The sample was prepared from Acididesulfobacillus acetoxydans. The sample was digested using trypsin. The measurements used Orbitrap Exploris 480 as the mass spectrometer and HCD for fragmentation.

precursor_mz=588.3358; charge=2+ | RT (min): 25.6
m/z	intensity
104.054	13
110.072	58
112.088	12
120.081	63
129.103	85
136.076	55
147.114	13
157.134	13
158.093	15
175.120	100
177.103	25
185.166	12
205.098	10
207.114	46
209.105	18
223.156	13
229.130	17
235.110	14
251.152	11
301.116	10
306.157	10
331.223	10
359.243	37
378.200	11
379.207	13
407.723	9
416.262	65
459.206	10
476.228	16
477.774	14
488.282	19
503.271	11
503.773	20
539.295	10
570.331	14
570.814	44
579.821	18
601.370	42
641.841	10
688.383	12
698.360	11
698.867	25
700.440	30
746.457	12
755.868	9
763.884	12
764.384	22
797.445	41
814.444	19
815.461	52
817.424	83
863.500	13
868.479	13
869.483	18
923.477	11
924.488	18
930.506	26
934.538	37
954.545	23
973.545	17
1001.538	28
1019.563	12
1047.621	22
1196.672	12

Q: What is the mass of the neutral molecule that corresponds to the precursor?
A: 1174.657 Da, which is the difference m/z − 1.00728 multiplied by 2.

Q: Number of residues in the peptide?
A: Number of residues: 10.

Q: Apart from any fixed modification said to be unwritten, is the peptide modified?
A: The answer is no.

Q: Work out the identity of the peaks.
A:
* 175.120 = y1 +R
* 359.243 = y3 +IA
* 488.282 = y4 +E
* 601.370 = y5 +L
* 700.440 = y6 +V
* 815.461 = y7 +D
* 205.098 = b2 +GF
* 476.228 = b4 +RD
* 688.383 = b6 +VL
* 817.424 = b7 +E
* 930.506 = b8 +I
* 1001.538 = b9 +A
* 158.093 = y1-NH3
* 229.130 = y2-NH3
* 797.445 = y7-H2O
* 954.545 = y8-NH3
* 477.774 = y8-NH3^2
* 459.206 = b4-NH3
* 177.103 = a2
* 973.545 = a9
* 579.821 = p-NH3^2
* 112.088 = immonium R-NH3
* 120.081 = immonium F

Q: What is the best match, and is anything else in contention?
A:
  GFRDVLEIAR 99%